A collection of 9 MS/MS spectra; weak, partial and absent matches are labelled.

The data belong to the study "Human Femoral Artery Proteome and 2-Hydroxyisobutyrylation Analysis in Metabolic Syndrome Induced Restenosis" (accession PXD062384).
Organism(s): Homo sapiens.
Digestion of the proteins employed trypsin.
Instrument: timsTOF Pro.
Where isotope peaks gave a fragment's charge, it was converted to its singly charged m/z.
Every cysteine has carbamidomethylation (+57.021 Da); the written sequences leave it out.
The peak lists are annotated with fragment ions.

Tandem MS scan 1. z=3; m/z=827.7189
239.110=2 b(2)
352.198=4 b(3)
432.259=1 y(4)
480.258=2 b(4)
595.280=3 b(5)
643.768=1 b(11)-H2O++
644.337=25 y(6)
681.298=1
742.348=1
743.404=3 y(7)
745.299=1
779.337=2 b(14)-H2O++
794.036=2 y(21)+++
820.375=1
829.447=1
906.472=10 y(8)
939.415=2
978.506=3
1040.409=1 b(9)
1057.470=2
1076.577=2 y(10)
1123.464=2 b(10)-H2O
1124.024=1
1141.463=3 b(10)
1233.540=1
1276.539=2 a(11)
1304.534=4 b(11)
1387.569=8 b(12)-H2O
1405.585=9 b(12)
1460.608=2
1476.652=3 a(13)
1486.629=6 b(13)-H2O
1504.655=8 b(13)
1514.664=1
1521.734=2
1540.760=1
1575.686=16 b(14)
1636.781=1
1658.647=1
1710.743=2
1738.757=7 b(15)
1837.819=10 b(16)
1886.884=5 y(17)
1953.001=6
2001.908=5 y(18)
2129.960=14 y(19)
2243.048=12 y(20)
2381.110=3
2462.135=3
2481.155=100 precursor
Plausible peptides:
1) THIQDNHDGTYTVAYVPDVTGR and a sodium ion in place of a proton (+21.982 Da), position not fixed by the fragments, 0.90
Precursor neutral mass: 2480.135 Da

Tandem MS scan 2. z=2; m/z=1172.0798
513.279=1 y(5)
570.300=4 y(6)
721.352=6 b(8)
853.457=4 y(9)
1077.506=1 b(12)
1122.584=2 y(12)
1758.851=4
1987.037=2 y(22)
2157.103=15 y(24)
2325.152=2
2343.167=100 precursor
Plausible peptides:
1) GEP(ox)GPPGLP(ox)GSVGSP(ox)GVP(ox)GIGPP(ox)GAR, 0.30
Precursor neutral mass: 2342.145 Da

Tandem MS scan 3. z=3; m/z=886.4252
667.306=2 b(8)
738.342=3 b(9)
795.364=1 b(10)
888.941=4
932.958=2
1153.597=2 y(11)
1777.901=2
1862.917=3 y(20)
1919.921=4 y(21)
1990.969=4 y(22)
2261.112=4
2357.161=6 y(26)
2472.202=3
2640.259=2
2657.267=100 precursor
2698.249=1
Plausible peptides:
1) GEGGPP(ox)GVAGP(ox)P(ox)GGSGPAGP(ox)P(ox)GPQGVKGER, 0.10
2) GEGGPP(ox)GVAGP(ox)P(ox)GGSGPAGPP(ox)GP(ox)QGVKGER, 0.10
3) GEGGPP(ox)GVAGPP(ox)GGSGP(ox)AGP(ox)P(ox)GPQGVKGER, 0.10
4) GEGGPP(ox)GVAGPP(ox)GGSGP(ox)AGPP(ox)GP(ox)QGVKGER, 0.10
Precursor neutral mass: 2656.254 Da

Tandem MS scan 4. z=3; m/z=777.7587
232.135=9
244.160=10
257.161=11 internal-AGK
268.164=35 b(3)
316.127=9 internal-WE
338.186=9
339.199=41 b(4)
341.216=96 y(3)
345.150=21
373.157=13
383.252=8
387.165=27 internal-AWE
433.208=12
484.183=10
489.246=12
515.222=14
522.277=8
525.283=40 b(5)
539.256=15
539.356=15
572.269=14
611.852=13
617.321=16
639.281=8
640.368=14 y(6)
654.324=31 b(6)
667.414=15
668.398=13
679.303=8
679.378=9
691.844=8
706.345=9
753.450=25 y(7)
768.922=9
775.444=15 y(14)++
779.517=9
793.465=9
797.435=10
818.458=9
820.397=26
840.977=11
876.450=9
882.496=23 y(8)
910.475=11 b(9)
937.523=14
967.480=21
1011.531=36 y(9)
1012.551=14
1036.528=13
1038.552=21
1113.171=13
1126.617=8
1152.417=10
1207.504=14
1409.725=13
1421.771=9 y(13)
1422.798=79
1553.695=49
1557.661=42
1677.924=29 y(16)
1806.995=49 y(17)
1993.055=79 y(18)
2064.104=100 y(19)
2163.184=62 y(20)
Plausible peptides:
1) (+26)-AAVAWEAGKPLSIEEIEVAPPK, 0.90
Precursor error: +0.9 ppm
Matched intensity: 52%
Cleavages seen: 12 of 21
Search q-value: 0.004
Precursor neutral mass: 2330.254 Da

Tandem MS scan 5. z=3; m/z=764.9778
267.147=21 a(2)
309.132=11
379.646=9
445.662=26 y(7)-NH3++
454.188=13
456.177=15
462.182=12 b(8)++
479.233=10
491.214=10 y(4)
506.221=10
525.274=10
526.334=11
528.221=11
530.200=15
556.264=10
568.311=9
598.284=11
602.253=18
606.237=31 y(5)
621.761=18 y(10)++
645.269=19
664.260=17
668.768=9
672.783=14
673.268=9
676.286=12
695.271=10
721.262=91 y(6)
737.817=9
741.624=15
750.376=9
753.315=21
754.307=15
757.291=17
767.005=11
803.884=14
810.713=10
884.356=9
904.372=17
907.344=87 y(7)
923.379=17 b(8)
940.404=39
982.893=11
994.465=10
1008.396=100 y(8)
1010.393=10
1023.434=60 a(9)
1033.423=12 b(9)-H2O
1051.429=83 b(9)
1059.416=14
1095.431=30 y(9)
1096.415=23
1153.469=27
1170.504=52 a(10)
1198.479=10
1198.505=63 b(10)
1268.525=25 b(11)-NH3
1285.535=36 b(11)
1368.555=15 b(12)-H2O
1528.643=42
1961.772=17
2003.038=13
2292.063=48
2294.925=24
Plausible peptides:
1) FFTSHN(deam)GMQFSTWDN(deam)DNDK, 0.70
2) FFTSHN(deam)GMQFSTWDNDN(deam)DK, 0.05
Precursor neutral mass: 2291.912 Da

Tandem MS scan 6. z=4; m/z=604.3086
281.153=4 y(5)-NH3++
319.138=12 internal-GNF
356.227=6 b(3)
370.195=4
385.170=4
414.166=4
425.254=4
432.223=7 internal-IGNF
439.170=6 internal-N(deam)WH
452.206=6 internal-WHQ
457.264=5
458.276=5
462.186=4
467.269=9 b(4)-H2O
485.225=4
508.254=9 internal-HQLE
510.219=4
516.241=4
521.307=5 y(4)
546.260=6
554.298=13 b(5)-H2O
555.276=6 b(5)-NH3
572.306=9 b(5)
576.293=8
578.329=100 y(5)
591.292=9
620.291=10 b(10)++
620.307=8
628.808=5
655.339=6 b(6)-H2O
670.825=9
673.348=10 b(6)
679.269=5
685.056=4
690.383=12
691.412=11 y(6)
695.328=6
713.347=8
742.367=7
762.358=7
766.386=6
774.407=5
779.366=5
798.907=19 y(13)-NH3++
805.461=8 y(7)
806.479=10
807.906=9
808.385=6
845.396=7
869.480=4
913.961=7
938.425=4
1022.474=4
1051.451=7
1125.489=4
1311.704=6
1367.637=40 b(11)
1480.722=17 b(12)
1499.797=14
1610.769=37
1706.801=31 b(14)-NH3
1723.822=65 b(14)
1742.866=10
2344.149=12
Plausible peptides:
1) KINESTQN(deam)WHQLENIGNFIK, 0.75
2) KINESTQ(deam)NWHQLENIGNFIK, 0.20
Precursor neutral mass: 2413.205 Da

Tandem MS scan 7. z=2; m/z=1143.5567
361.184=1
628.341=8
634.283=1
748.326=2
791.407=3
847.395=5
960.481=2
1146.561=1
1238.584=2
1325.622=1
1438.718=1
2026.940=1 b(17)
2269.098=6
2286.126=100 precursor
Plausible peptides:
1) INESTQN(deam)WHQLENIGNFIK, 0.05
2) IN(deam)ESTQNWHQLENIGNFIK, 0.05
3) INESTQNWHQLEN(deam)IGNFIK, 0.05
4) INESTQNWHQLENIGN(deam)FIK, 0.05
Precursor neutral mass: 2285.099 Da

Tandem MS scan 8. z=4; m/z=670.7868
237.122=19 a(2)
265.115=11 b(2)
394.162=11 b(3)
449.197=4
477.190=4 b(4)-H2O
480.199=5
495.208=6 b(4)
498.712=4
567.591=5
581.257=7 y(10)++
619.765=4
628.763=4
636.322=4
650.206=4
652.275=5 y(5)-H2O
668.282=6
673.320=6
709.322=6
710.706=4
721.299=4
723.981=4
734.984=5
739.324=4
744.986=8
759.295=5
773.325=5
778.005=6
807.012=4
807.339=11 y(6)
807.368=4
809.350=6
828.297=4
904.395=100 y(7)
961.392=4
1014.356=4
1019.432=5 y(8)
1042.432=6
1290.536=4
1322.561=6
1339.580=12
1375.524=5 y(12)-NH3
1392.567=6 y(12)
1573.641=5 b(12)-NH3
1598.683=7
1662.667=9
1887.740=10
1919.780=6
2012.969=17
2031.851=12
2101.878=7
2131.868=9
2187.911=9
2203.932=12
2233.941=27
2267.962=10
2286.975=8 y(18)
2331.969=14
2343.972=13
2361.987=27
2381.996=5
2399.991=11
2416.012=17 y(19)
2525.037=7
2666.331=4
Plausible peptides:
1) TYETTLEK(hex)CCAAADPHECYAK, 0.35
Precursor neutral mass: 2679.118 Da

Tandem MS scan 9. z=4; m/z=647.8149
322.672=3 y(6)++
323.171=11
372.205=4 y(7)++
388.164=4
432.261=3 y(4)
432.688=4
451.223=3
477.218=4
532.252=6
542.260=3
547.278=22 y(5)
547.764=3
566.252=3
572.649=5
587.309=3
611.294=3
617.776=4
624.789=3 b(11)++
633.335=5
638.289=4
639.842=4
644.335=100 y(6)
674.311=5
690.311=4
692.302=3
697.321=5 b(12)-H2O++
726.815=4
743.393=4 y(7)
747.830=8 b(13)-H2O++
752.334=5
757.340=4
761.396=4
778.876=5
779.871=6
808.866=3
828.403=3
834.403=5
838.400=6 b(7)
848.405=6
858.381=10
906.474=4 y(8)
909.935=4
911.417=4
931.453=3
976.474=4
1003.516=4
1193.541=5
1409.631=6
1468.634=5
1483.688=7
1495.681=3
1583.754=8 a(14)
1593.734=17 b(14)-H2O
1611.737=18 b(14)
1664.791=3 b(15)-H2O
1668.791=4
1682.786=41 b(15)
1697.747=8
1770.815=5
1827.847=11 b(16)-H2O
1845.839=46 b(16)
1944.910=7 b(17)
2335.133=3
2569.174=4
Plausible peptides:
1) KTHIQDN(deam)HDGTYTVAYVPDVTGR, 0.70
2) KTHIQ(deam)DNHDGTYTVAYVPDVTGR, 0.20
Precursor neutral mass: 2587.230 Da